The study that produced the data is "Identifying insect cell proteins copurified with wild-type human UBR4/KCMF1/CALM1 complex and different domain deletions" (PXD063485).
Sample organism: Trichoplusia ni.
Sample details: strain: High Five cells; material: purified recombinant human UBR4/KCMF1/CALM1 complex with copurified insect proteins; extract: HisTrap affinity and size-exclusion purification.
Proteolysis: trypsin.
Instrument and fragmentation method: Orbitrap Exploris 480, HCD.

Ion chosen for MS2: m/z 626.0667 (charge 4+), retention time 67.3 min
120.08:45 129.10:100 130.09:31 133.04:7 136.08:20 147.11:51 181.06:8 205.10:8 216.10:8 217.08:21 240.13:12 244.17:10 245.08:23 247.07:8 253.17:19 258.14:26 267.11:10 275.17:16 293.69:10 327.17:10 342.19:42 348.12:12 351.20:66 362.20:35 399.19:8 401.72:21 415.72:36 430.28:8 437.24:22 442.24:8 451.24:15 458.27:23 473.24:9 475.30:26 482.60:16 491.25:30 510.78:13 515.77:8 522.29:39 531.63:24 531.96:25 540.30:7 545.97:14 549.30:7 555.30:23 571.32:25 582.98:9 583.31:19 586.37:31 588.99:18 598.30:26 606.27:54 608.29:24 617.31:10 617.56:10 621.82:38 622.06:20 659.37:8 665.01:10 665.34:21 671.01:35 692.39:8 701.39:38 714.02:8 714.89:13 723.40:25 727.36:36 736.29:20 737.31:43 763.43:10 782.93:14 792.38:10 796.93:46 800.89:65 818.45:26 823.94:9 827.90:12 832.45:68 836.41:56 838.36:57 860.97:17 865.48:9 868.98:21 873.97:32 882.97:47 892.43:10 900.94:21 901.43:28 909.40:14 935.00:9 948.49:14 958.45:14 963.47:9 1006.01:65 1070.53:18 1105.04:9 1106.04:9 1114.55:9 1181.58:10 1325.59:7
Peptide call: IRSTKDEAFIRQFATMDESQK
Probability correct: 99%
Alternatives: none close
Modified residues: none
Error: -0.1 ppm
Backbone bonds with an ion: 16 of 20
Source protein: Transcription initiation factor TFIID subunit 1 (LOC113491941, A0A7E5V9L8)
Species: Trichoplusia ni
Measured neutral mass: 2500.238 Da
Order not shown by the fragments: I1-T4, I10-R11
Explained peaks:
y1 147.11
y2 275.17
y3 362.20
y4 491.25
y5 606.27
y6 737.31
y7 838.36
y8 909.40
y12++ 727.36
y13++ 800.89
y14++ 836.41
y15++ 900.94
y16++ 958.45
b4 458.27
b5 586.37
b5++ 293.69
b6 701.39
b6++ 351.20
b7++ 415.72
b8++ 451.24
b11++ 659.37
b12++ 723.40
b12+++ 482.60
b13++ 796.93
b13+++ 531.63
b14++ 832.45
b14+++ 555.30
b15++ 882.97
b15+++ 588.99
b16++ 948.49
b17++ 1006.01
b17+++ 671.01
b18++ 1070.53
b18+++ 714.02
y1-H2O 129.10
y1-NH3 130.09
y2-NH3 258.14
y4-H2O 473.24
y13-NH3++ 792.38
y14-NH3++ 827.90
y15-NH3++ 892.43
b2-NH3 253.17
b6-H2O++ 342.19
b8-H2O++ 442.24
b9-H2O++ 515.77
b12-NH3++ 714.89
b14-NH3++ 823.94
b15-H2O++ 873.97
b19-H2O++ 1105.04
a4 430.28
precursor-NH3++++ 621.82
internal-SQ 216.10
internal-ES 217.08
internal-DE 245.08
internal-MD 247.07
internal-TMD 348.12
imm. F 120.08
b13+++ M+1 531.96
precursor-NH3++++ M+1 622.06
y15++ M+1 901.43